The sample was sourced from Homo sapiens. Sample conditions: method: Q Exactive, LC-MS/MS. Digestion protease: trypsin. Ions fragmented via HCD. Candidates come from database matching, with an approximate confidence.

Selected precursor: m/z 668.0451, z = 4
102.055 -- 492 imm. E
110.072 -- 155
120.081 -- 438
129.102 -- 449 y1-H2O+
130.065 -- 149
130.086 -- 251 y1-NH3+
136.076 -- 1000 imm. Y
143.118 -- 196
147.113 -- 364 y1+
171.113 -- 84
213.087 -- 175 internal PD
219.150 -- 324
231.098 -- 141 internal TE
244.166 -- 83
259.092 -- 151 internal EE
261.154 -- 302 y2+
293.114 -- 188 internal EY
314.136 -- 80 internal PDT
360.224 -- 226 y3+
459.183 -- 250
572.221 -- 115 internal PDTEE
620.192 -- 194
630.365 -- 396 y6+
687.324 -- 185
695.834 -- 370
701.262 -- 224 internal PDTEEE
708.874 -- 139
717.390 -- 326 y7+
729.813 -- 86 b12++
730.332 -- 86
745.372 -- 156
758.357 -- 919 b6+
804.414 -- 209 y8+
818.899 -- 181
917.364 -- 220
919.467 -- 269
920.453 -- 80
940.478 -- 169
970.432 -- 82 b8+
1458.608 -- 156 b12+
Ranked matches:
1) ASERWQPDTEEEYEDSSGNVVNK (probable)
Theoretical neutral mass: 2668.1525 Da | Intensity explained: 63% | Source protein: Splicing factor 3A subunit 3 (SF3A3, Q12874) | Order taken from the database: A1-Q6, P7-D8, T9-E12, Y13-D15, G18-V20